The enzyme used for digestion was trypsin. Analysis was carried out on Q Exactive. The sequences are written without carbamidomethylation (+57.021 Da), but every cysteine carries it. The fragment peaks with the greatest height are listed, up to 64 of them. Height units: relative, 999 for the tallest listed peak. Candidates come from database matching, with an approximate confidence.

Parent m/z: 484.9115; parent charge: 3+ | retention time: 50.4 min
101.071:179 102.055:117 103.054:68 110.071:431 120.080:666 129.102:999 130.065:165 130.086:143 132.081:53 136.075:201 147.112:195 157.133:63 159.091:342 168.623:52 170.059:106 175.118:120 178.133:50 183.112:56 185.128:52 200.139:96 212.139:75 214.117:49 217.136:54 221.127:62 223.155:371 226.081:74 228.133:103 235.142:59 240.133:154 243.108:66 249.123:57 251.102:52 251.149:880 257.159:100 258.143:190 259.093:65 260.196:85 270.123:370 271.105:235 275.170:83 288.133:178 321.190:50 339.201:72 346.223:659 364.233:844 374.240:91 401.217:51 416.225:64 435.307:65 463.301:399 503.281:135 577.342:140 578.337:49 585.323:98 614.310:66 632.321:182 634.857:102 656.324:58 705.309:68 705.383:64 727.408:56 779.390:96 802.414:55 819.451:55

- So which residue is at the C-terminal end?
  That is lysine (K).

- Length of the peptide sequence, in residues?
  The peptide is 12 residues long.

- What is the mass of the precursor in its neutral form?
  M = (m/z − 1.00728) × 3 = 1451.713 Da.

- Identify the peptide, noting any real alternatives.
  EKVSETFEEVQK
Confidence in the match: very strong, 99%
Competing matches: none

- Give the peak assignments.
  {"101.071": "Imm-Q", "102.055": "a1", "120.080": "Imm-F", "129.102": "y1-H2O", "130.086": "y1-NH3", "147.112": "y1", "240.133": "b2-H2O", "257.159": "y2-H2O", "258.143": "b2", "275.170": "y2", "339.201": "b3-H2O", "374.240": "y3", "503.281": "y4", "614.310": "y5-H2O", "632.321": "y5", "656.324": "b6-H2O", "779.390": "y6"}

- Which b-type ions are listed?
  b2.

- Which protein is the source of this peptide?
  TIM44 (MEDL_51466, A0A8S3U6B7), residues 140 to 151.